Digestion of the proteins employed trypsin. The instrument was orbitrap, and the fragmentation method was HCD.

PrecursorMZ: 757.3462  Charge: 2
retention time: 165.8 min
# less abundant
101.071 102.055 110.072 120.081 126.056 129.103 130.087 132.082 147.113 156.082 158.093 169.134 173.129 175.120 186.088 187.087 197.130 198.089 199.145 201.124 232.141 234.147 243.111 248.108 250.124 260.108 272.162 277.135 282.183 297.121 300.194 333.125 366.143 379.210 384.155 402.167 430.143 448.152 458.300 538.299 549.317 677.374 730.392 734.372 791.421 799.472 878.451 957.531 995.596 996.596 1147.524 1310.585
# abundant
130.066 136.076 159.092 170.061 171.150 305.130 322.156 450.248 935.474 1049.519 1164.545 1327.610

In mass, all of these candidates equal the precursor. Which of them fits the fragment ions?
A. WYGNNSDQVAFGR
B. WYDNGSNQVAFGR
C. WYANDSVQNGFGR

Option B.

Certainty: firm
Peak labels: 101.071 = imm(Q), 120.081 = imm(F), 136.076 = imm(Y), 158.093 = y1-NH3, 159.092 = imm(W), 175.120 = y1, 232.141 = y2, 243.111 = int(NQ), 322.156 = a2, 379.210 = y3, 450.248 = y4, 549.317 = y5, 677.374 = y6, 791.421 = y7, 878.451 = y8, 935.474 = y9, 1049.519 = y10, 1147.524 = y11-NH3, 1164.545 = y11, 1310.585 = y12-NH3, 1327.610 = y12